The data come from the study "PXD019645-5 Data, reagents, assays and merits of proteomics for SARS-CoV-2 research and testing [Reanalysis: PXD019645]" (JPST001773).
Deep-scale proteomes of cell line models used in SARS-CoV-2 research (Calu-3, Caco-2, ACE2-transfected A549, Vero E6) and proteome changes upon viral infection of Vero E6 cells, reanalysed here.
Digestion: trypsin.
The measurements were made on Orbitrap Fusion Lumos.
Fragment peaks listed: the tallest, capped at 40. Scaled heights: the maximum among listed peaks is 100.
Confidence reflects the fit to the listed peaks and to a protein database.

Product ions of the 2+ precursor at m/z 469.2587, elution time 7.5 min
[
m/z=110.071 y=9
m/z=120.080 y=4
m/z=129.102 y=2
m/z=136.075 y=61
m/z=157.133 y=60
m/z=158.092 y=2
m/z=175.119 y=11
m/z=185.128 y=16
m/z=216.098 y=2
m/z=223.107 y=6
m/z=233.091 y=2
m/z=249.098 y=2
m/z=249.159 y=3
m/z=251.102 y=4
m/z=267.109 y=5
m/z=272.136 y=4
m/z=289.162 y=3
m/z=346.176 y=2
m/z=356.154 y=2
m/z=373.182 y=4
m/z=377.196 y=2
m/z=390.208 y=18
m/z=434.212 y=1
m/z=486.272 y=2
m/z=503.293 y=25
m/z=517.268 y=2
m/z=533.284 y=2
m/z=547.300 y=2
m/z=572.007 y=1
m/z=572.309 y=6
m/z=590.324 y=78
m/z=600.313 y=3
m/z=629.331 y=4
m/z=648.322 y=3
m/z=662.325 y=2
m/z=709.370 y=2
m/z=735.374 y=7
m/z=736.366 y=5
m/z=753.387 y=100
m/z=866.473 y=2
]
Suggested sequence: ALYSLTNR (confident, 99%)
Precursor error: -0.0 ppm
Neutral mass: 936.503 Da
Residues whose order the peaks leave open: none
Fragment assignments: 175.119 = y(1)+, 289.162 = y(2)+, 390.208 = y(3)+, 503.293 = y(4)+, 590.324 = y(5)+, 753.387 = y(6)+, 377.196 = y(6)++, 866.473 = y(7)+, 185.128 = b(2)+, 158.092 = y(1)-NH3+, 272.136 = y(2)-NH3+, 373.182 = y(3)-NH3+, 486.272 = y(4)-NH3+, 572.309 = y(5)-H2O+, 735.374 = y(6)-H2O+, 736.366 = y(6)-NH3+, 157.133 = a(2)+, 216.098 = internal-TN, 223.107 = internal-YS-CO, 233.091 = internal-YS-H2O, 251.102 = internal-YS, 136.075 = imm Y